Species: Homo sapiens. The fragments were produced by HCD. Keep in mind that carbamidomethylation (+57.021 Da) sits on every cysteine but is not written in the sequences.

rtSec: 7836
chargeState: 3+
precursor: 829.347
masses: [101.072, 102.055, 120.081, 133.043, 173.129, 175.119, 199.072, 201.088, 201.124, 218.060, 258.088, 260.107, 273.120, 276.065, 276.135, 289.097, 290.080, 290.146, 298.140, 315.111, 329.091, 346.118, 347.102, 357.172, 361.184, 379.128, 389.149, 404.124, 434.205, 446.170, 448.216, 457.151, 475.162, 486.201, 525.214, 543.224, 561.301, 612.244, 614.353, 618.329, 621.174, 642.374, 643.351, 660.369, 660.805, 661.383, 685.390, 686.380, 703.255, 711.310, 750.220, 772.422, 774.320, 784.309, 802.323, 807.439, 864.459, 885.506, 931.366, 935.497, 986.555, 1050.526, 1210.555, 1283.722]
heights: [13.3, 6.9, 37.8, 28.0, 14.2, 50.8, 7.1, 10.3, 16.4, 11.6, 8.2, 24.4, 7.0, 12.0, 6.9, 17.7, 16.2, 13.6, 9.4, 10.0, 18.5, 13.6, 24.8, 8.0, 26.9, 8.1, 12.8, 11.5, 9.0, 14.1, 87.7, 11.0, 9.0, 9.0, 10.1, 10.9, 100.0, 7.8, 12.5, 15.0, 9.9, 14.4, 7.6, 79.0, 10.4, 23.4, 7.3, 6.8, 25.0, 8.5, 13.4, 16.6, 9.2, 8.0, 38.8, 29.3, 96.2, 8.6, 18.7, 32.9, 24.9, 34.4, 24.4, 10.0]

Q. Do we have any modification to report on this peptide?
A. No modifications to list.

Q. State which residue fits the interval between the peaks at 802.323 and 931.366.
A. The gap equals 129.043 and corresponds to glutamate (E), which has a residue mass of 129.043.

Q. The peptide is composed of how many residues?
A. 22 amino acid residues.

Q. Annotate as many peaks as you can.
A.
175.119,y1 +R
290.146,y2 +D
361.184,y3 +A
448.216,y4 +S
561.301,y5 +L
660.369,y6 +V
807.439,y7 +F
864.459,y8 +G
935.497,y9 +A
1050.526,y10 +D
1210.555,y11 +C
260.107,b2 +VC
389.149,b3 +E
446.170,b4 +G
543.224,b5 +P
703.255,b6 +C
802.323,b7 +V
931.366,b8 +E
273.120,y2-NH3
660.805,y12-H2O++
525.214,b5-H2O
784.309,b7-H2O
173.129,internal LS-CO
201.124,internal LS
218.060,internal GC
276.065,internal CD
276.135,internal AGF
289.097,internal CQ
290.080,internal CE
315.111,internal GPC
329.091,internal CEG-H2O
346.118,internal GCQ
347.102,internal CEG
404.124,internal QCD
475.162,internal EGCQ
486.201,internal PCVE
101.072,immonium Q
102.055,immonium E
120.081,immonium F
133.043,immonium C(cam)

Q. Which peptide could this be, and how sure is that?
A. VCEGPCVEGCQCDAGFVLSADR (confidence 99%)

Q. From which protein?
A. IgGFc-binding protein (FCGBP, Q9Y6R7), residues 1978 to 1999.

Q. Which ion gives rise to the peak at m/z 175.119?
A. m/z 175.119 represents y1, namely the last residue (R), charge 1+.

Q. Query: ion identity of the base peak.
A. Peak at m/z 561.301, assigned y5: the last 5 residues (LSADR), charge 1+.

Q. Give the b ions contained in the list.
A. b2, b3, b4, b5, b6, b7 and b8.